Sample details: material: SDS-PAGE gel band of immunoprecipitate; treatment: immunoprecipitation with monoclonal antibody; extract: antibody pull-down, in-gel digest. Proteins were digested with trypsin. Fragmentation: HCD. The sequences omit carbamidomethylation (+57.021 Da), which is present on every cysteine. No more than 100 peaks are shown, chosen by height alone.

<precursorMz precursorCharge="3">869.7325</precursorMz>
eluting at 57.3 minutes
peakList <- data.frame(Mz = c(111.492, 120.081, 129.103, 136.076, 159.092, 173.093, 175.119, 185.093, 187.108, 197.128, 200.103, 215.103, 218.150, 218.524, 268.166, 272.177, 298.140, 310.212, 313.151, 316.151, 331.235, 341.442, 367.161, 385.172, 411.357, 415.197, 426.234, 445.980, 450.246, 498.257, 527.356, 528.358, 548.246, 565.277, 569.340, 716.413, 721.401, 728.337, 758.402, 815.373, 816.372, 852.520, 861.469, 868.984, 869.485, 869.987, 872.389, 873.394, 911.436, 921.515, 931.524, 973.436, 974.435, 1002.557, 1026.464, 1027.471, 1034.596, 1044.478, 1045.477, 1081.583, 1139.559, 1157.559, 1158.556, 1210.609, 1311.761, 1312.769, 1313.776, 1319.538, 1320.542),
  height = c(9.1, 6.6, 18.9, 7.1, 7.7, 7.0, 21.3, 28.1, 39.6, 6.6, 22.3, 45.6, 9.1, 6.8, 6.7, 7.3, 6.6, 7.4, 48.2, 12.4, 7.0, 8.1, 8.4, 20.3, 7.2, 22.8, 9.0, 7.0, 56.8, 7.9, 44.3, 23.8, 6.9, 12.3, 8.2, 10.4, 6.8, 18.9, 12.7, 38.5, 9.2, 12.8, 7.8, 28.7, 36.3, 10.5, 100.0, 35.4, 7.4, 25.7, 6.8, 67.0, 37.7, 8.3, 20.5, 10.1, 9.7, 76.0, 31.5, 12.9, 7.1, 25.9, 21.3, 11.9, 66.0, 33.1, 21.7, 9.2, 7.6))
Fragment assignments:
175.119: y1
450.246: y4
565.277: y5
728.337: y6
815.373: y7
872.389: y8
215.103: b2
316.151: b3
548.246: y5-NH3
1026.464: y10-CH4SO
298.140: b3-H2O
385.172: b4-H2O
498.257: b5-H2O
187.108: a2
415.197: internal-LDW
120.081: imm(F)
136.076: imm(Y)
159.092: imm(W)
816.372: y7 13C
873.394: y8 13C
1027.471: y10-CH4SO 13C
Match: DVTSLDWNSDGTLLAM[Oxidation]GSYDGFAR (90%)
Mods: oxidation on M16; Precursor mass error: +6.2 ppm; Explained intensity: 36%; Cleavages seen: 8 of 23; Protein: F-box-like/WD repeat-containing protein TBL1Y (TBL1Y, Q9BQ87); Residues: 237-260; Taxon: Homo sapiens